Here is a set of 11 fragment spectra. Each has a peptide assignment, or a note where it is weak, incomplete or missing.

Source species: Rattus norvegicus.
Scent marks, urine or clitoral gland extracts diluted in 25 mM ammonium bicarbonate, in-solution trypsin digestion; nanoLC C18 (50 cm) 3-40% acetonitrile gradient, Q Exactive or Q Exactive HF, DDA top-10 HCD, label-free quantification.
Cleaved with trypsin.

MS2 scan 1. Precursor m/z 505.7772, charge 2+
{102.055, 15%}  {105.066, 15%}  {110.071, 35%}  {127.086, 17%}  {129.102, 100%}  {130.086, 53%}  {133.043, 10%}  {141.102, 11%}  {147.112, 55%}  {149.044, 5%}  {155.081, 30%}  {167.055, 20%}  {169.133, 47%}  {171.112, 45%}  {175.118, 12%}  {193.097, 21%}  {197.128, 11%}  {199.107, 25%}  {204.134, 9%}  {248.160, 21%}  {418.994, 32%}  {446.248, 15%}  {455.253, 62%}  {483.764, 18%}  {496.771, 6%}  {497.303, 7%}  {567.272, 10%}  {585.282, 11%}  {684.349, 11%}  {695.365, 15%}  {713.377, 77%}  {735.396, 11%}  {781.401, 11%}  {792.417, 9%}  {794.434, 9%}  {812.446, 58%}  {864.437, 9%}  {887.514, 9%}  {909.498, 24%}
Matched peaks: no assignments
Candidate peptides: no confident match

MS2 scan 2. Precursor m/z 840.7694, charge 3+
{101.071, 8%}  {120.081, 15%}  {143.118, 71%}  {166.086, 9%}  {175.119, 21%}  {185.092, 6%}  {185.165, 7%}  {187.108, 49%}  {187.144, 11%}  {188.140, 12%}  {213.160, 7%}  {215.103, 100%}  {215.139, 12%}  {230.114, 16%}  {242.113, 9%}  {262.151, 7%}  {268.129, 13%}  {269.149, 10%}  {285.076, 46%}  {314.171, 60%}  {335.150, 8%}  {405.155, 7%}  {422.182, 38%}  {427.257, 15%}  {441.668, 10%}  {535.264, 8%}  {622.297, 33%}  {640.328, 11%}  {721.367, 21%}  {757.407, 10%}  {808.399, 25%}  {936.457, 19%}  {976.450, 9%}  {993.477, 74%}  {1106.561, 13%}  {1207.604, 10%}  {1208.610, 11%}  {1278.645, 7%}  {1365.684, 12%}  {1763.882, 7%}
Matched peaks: 175.119 (y1); 335.150 (y2); 422.182 (y3); 535.264 (y4); 622.297 (y5); 721.367 (y6); 215.103 (b2); 314.171 (b3); 405.155 (y3-NH3); 187.108 (a2); 230.114 (internal TQ); 101.071 (Q immonium)
Candidate peptides:
#1 DVVMTQTPVSLSVSLGGQVSISC[Carbamidomethyl]R (prob. 90%)
Modified residues: carbamidomethylation on C23
Order taken from the database: D1-V2, M4-Q18

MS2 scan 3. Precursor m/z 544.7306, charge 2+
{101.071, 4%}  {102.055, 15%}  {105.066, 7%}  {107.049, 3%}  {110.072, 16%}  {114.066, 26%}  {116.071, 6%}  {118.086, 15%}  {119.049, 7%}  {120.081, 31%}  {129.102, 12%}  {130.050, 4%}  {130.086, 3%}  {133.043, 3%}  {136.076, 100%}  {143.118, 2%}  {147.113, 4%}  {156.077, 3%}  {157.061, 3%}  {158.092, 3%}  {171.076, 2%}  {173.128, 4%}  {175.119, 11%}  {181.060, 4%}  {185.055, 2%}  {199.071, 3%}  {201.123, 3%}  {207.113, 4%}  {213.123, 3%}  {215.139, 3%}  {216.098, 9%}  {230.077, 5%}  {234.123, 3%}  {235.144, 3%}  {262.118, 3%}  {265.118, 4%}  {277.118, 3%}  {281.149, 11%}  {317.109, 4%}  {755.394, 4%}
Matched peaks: no assignments
Candidate peptides: no peptide assigned

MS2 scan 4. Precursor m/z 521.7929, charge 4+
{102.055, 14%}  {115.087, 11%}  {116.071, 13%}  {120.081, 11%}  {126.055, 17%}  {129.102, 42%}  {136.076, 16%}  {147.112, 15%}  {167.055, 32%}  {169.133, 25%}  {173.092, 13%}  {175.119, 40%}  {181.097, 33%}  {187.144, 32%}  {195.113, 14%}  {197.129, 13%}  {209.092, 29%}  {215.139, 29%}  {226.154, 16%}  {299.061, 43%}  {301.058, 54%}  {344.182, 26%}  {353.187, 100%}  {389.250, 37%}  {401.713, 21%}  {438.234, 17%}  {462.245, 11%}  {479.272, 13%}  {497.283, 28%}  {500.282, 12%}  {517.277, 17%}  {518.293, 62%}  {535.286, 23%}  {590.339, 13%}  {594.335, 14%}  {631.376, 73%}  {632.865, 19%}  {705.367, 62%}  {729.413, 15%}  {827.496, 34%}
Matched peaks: no assignments
Candidate peptides: unknown

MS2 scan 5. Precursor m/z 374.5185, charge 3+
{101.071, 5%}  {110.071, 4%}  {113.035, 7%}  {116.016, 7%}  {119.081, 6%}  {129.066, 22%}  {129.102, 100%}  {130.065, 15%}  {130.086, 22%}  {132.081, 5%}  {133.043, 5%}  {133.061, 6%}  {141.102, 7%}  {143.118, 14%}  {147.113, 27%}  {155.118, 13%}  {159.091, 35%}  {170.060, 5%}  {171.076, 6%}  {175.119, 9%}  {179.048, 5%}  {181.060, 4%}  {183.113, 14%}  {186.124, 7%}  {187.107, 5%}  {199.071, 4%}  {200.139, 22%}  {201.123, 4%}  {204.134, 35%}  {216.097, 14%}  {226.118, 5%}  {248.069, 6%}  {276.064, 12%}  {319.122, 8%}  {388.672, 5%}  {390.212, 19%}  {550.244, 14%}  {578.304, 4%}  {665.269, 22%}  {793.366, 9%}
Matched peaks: no assignments
Candidate peptides: none found

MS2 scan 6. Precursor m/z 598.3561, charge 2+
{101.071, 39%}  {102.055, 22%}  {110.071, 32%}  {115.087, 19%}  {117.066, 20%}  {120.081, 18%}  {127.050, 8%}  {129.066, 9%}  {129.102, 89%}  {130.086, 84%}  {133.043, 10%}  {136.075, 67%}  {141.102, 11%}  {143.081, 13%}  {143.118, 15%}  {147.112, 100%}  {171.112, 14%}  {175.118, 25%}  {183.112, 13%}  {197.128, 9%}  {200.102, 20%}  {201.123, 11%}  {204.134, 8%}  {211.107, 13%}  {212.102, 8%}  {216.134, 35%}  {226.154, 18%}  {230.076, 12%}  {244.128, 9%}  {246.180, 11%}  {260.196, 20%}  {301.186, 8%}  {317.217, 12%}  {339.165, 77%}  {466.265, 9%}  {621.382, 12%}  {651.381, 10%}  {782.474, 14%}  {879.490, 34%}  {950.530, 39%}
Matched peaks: no assignments
Candidate peptides: none found

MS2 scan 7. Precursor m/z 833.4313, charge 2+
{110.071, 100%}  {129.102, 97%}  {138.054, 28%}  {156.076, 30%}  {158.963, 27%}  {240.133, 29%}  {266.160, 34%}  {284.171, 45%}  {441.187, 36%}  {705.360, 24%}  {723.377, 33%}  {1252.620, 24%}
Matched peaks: 284.171 (y2); 723.377 (y6); 1252.620 (y11); 129.102 (y1-H2O); 266.160 (y2-H2O); 705.360 (y6-H2O); 240.133 (b2-H2O); 110.071 (H immonium)
Candidate peptides:
#1 KEGVDGTQKPDVQHK (prob. 60%)

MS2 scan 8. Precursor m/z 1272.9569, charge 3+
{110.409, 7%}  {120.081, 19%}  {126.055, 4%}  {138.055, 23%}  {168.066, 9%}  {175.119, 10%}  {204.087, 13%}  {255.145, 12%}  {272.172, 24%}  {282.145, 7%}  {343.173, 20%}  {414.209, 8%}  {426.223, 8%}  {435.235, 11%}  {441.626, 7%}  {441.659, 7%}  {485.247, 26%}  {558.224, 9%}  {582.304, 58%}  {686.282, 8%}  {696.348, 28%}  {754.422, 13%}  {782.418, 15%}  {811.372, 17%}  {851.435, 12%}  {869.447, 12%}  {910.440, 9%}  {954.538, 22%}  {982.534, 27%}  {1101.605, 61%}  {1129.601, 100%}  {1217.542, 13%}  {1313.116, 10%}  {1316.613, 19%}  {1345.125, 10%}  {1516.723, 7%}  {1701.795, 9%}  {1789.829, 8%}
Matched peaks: no assignments
Candidate peptides: unassigned

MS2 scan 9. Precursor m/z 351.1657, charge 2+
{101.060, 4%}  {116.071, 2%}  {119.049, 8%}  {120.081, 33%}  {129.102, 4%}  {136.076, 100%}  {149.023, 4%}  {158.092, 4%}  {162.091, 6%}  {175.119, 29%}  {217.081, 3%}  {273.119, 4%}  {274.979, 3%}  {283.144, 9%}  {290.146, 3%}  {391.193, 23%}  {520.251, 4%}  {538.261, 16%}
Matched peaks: no assignments
Candidate peptides: no confident match

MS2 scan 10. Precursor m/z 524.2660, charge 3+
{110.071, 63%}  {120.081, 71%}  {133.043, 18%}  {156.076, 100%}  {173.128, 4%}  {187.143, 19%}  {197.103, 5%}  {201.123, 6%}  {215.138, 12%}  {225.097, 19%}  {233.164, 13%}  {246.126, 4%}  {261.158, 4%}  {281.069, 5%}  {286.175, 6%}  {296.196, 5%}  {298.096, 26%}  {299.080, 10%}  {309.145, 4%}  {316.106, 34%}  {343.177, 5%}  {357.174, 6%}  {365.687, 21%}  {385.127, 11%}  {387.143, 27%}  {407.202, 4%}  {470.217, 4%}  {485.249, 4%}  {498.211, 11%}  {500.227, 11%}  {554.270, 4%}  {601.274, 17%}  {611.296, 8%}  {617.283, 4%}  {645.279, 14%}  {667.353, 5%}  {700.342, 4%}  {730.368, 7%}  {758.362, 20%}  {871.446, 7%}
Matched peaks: no assignments
Candidate peptides: unknown

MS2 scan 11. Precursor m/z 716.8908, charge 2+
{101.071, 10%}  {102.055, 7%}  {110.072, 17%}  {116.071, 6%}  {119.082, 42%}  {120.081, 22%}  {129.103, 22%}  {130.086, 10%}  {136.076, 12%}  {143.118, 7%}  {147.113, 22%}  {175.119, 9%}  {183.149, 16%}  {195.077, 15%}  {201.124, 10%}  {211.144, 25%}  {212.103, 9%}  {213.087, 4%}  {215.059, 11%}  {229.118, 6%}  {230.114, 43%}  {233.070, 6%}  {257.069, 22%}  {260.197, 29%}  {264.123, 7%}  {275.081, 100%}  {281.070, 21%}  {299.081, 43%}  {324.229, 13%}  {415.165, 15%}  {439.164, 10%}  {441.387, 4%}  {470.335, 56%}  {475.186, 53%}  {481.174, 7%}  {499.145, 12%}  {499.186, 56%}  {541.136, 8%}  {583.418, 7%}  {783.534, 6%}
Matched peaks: 147.113 (y1); 260.197 (y2); 470.335 (y4); 583.418 (y5); 783.534 (y7); 230.114 (b2); 129.103 (y1-H2O); 130.086 (y1-NH3); 212.103 (b2-H2O); 213.087 (b2-NH3); 324.229 (internal LLP); 101.071 (Q immonium)
Candidate peptides:
#1 TQM[Oxidation]DGTSLLPILK (prob. 95%)
Modified residues: oxidation on M3
Order taken from the database: T1-Q2, M3-T6, S7-L8, P10-I11